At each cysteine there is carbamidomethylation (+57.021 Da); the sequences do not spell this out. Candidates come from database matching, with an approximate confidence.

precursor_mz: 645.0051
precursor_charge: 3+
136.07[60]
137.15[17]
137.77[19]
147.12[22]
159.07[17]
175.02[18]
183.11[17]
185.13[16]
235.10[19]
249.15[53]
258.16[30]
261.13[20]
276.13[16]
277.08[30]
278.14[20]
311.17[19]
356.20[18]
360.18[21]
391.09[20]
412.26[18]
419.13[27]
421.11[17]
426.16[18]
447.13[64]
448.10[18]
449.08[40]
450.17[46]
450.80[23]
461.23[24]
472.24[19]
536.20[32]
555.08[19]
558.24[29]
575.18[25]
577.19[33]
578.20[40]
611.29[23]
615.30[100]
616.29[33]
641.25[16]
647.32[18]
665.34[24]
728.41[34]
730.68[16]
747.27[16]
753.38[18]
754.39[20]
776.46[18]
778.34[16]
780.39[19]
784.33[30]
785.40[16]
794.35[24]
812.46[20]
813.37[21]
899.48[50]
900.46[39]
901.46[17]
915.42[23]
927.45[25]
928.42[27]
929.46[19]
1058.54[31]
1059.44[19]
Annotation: y1+ 147.12, y4+ 360.18, y5+ 461.23, y6+ 558.24, y7+ 615.30, y8+ 728.41, y11++ 577.19, y15++ 754.39, b4+ 426.16, b8+ 780.39, b9+ 927.45, b10+ 1058.54, b15-H2O++ 778.34, a2+ 185.13, a7+ 665.34, y7+ isotope 616.29, b10+ isotope 1059.44
Putative IDs:
* DPGRPIGSFMFLGPTGVGK (firm, 99%)
PTMs: none | Calculated monoisotopic mass: 1931.9928 Da | Error: +0.4 ppm | Backbone bonds with an ion: 10 of 18 | Protein: Chaperone protein ClpB (clpB, Q10YU4) | Residues: 631-649 | Measured neutral mass: 1931.993 Da | Residues the ladder does not order: D1-R4, P5-S8, G16-G18

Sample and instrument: Organism(s): Trichodesmium erythraeum IMS101. Recorded for this sample: strain: IMS101. Enzyme: trypsin. Spectra were acquired on Orbitrap Fusion. Fragment tolerance: 0.5 m/z.